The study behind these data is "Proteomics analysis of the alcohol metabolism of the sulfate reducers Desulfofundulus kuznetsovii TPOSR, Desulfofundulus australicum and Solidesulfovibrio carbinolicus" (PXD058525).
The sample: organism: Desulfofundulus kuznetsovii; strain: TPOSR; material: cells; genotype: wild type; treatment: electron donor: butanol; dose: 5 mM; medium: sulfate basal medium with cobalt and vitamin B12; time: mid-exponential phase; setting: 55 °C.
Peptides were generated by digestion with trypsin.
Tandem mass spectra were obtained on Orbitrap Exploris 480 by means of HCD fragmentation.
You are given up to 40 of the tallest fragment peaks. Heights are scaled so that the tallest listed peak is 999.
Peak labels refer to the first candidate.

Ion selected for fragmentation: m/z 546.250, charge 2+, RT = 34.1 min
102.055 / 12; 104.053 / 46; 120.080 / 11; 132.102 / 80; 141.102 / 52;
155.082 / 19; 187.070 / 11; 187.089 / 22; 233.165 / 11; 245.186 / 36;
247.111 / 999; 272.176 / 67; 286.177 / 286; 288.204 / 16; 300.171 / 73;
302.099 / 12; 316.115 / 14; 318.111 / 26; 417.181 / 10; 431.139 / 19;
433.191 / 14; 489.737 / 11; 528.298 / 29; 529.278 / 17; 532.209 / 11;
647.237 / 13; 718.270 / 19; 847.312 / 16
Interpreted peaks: y1 (132.10), y2 (245.19), b2 (187.07), b3 (318.11), b4 (417.18), b5 (532.21), b6 (647.24), b7 (718.27), b8 (847.31), immonium E (102.06), immonium M (104.05)
Ranked matches:
  ADMVDDAELL	0.90
Elemental formula: C45H74N10O19S
Explained intensity: 14%
Bond coverage: 8 of 9
Termini: one end was not made by the enzyme